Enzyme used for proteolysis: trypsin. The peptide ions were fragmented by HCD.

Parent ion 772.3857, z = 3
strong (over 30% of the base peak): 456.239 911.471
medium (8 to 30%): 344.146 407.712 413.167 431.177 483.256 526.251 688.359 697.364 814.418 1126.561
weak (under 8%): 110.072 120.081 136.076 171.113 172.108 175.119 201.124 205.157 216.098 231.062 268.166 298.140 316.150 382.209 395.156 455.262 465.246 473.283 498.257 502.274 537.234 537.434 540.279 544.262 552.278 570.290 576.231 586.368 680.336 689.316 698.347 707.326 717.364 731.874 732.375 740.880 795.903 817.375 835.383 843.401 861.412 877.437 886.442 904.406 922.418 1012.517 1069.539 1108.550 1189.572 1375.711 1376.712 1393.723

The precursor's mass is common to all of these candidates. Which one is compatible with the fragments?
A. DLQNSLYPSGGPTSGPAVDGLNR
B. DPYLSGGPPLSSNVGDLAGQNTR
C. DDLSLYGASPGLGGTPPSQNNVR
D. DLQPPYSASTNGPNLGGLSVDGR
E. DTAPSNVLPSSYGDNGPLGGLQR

Pick C, DDLSLYGASPGLGGTPPSQNNVR. Count of matched b and y ions: 1 for A, 1 for B, 22 for C, 1 for D and 2 for E.

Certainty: secure, 99%
Fragment ions: y1 175.119; y4 502.274; y6 717.364; y7 814.418; y7 2+ 407.712; y8 911.471; y8 2+ 456.239; y9 1012.517; y10 1069.539; y11 1126.561; y14 1393.723; y14 2+ 697.364; y15 2+ 740.880; y18 2+ 886.442; b2 231.062; b3 344.146; b4 431.177; b5 544.262; b6 707.326; b8 835.383; b9 922.418; b12 1189.572; y11-H2O 1108.550; y14-H2O 1375.711; y14-H2O 2+ 688.359; y15-H2O 2+ 731.874; y17-H2O 2+ 795.903; y18-H2O 2+ 877.437; b4-H2O 413.167; b5-H2O 526.251; b6-H2O 689.316; b8-H2O 817.375; b9-H2O 904.406; a3 316.150; int GL 171.113; int LS 201.124; int SQ 216.098; int PGL 268.166; int PGLGG 382.209; int PGLGGT 483.256; imm. Y 136.076; y15-H2O 2+ 13C 732.375; y14-H2O 13C 1376.712